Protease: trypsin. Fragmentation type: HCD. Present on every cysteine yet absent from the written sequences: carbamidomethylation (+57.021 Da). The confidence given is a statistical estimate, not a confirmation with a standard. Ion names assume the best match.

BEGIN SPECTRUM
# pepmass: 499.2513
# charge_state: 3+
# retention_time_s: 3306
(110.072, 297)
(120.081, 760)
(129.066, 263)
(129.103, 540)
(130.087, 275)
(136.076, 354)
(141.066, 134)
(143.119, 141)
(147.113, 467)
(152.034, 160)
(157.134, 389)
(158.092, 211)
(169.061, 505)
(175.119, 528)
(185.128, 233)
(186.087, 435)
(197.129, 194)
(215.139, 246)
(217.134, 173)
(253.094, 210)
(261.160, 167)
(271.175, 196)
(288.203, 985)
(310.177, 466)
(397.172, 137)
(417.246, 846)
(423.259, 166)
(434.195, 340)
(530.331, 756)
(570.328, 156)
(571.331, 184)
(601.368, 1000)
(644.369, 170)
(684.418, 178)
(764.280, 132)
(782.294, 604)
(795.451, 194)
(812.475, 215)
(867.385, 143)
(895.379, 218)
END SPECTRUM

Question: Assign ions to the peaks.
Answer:
m/z 110.072: Imm-H
m/z 157.134: int. LA-CO
m/z 158.092: y1-NH3
m/z 175.119: y1
m/z 185.128: int. LA
m/z 215.139: a2
m/z 253.094: int. DH
m/z 271.175: y2-NH3
m/z 288.203: y2
m/z 417.246: y3
m/z 530.331: y4
m/z 601.368: y5
m/z 764.280: b7-H2O
m/z 782.294: b7
m/z 867.385: a8
m/z 895.379: b8

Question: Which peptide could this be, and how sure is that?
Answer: LEDHDDGLALEIR
Estimated confidence: 99%